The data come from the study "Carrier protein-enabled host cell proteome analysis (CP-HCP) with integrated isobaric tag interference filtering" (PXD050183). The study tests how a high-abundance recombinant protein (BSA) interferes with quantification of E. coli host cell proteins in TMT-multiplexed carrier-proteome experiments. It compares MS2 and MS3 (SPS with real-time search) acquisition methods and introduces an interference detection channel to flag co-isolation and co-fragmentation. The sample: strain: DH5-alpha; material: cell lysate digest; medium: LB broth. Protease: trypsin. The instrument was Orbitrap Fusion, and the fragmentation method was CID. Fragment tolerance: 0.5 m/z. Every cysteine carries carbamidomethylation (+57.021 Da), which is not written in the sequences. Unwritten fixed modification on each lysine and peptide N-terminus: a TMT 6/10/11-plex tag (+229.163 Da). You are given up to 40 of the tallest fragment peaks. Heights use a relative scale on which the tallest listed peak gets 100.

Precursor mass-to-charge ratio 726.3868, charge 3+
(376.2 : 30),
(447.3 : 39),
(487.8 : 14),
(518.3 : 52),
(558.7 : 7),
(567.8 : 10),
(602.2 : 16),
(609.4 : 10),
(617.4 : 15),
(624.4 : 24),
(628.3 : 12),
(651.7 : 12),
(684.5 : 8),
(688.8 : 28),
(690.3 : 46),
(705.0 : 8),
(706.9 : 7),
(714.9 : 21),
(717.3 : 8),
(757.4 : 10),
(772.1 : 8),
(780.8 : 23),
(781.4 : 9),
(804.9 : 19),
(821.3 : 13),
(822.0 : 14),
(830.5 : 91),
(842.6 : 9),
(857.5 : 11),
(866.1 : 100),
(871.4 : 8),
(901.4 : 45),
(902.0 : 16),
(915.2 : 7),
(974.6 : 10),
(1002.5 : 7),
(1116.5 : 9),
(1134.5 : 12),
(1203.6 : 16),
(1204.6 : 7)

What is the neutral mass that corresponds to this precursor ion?
Multiplying (m/z − 1.00728) by 3 gives a neutral mass of 2176.139 Da.

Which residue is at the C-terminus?
K, that is, lysine.

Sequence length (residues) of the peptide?
Residue count: 16.

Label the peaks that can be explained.
y1 376.2, y2 447.3, y7^2 487.8, y3 518.3, b8^2 558.7, b9^2 602.2, y4 617.4, b4 628.3, b5 757.4, b12-H2O^2 772.1, b12^2 780.8, b13-H2O^2 821.3, b13^2 830.5, b14^2 866.1, b6 871.4, b15^2 901.4, y7 974.6, b7 1002.5, b8 1116.5, b9 1203.6, b9 13C 1204.6

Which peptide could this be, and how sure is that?
  IDGLENMNSPEMVAAK 0.99